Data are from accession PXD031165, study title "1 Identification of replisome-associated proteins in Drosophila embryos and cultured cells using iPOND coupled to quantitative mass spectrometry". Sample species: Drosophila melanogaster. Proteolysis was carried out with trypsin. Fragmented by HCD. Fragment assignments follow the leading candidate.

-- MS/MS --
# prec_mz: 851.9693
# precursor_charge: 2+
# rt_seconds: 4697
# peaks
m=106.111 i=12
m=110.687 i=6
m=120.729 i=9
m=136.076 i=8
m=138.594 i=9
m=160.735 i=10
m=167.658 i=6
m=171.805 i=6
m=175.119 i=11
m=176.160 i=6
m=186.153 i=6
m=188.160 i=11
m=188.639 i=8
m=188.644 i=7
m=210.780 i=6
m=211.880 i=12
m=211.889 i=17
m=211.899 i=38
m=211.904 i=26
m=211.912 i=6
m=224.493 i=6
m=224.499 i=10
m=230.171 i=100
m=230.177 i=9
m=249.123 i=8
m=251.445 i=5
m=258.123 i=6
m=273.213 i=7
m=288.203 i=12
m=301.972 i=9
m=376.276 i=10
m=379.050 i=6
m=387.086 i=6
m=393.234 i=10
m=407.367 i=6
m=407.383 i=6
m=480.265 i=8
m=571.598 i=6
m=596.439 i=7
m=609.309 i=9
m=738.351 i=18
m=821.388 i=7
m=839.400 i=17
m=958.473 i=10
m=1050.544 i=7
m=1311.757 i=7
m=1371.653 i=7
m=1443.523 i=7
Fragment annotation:
y1	376.276
b1	393.234
b2	480.265
b3	609.309
b4	738.351
b5	839.400
b5-H2O	821.388
Y immonium	136.076
intact tag	230.171
Peptide candidates: {"(tmt)-YSEETFIIDK(tmt)": 0.99}
Chemical formula: C73[13C]8H125N13[15N]2O24; Precursor mass error: +0.6 ppm; Intensity explained: 34%; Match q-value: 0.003; Residues the ladder does not order: F6-D9